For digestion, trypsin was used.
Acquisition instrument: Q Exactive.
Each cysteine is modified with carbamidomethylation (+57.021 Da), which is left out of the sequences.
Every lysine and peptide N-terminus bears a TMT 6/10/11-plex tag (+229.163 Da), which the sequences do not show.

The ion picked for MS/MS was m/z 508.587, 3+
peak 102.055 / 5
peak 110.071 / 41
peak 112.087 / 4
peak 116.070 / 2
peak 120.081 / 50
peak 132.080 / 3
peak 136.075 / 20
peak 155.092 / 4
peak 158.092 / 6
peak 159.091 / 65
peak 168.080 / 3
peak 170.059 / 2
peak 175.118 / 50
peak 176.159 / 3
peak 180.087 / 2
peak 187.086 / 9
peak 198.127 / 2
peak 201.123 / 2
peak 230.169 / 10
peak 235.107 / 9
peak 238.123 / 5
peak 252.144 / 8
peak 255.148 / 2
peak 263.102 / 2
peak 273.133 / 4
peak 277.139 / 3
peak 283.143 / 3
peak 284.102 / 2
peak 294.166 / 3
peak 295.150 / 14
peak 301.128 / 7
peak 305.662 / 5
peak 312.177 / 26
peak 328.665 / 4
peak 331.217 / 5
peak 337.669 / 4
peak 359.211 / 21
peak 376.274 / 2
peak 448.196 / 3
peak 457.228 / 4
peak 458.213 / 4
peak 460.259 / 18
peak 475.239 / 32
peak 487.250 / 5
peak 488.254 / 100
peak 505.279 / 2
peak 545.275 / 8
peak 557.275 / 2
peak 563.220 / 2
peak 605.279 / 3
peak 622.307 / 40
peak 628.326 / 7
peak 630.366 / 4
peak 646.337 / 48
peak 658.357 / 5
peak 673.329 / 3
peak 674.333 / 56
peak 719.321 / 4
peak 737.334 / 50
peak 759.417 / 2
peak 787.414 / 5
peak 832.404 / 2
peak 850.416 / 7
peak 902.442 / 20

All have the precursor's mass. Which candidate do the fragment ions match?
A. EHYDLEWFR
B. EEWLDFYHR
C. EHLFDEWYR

B, that is, EEWLDFYHR.

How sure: 99%
Explained peaks: 175.118 (y1 +R), 312.177 (y2 +H), 475.239 (y3 +Y), 238.123 (y3++), 622.307 (y4 +F), 737.334 (y5 +D), 850.416 (y6 +L), 359.211 (b1 +E), 488.254 (b2 +E), 674.333 (b3 +W), 787.414 (b4 +L), 902.442 (b5 +D), 158.092 (y1-NH3), 294.166 (y2-H2O), 295.150 (y2-NH3), 457.228 (y3-H2O), 458.213 (y3-NH3), 605.279 (y4-NH3), 719.321 (y5-H2O), 832.404 (y6-H2O), 331.217 (a1), 460.259 (a2), 646.337 (a3), 759.417 (a4), 235.107 (int(DF-CO)), 263.102 (int(DF)), 273.133 (int(YH-CO)), 301.128 (int(YH)), 448.196 (int(FYH)), 563.220 (int(DFYH)), 102.055 (immonium E), 110.071 (immonium H), 112.087 (immonium R-NH3), 120.081 (immonium F), 136.075 (immonium Y), 159.091 (immonium W), 230.169 (tag ion)